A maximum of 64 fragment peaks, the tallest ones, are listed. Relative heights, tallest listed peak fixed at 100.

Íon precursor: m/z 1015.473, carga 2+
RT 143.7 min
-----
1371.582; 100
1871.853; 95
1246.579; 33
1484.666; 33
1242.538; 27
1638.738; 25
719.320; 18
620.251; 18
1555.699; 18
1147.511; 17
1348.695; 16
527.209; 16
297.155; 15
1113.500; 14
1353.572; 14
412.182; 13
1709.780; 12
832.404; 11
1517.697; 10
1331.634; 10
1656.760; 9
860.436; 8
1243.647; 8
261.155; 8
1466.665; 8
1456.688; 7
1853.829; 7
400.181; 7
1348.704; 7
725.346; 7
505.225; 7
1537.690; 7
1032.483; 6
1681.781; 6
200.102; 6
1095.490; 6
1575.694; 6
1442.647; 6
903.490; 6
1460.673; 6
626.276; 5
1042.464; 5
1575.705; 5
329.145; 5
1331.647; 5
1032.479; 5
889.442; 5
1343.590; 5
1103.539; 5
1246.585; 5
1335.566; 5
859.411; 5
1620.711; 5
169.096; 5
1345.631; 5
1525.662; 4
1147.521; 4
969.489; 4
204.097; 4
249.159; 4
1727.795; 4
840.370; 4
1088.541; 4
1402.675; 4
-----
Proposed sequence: SAPAQDDVVDAEIVDEDNK [0.90]
Explained intensity: 37% | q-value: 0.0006 | Protein match: Chaperone protein DnaK (dnaK, A0A0V8RYB4) | Position in protein: 593-611 | Taxon: Schaalia odontolytica | Observed mass: 2028.931 Da
Annotated peaks: 261.16 y2, 297.16 internal PAQ, 412.18 internal PAQD, 505.23 y4, 527.21 internal PAQDD, 620.25 y5, 626.28 internal PAQDDV, 719.32 y6, 832.40 y7, 1032.48 y9, 1147.51 y10, 1246.58 y11, 1460.67 y13, 1575.71 y14, 1853.83 y17-H2O, 1871.85 y17

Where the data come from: The origin of the sample is Schaalia odontolytica. The study asks how association with the ultrasmall epibiont Saccharibacteria (TM7) changes its host bacterium Schaalia odontolytica XH001 and its ability to induce periodontal inflammation. Cell wall proteomes of XH001 cultures with and without the TM7 epibiont (5 biological replicates each) were compared by nanoLC-MS/MS. Experimental condition: material: cell wall; medium: brain heart infusion (BHI) broth; time: 24 h growth; extract: mutanolysin-released cell wall proteins. The proteins were cleaved with trypsin. Data were collected on Orbitrap Fusion.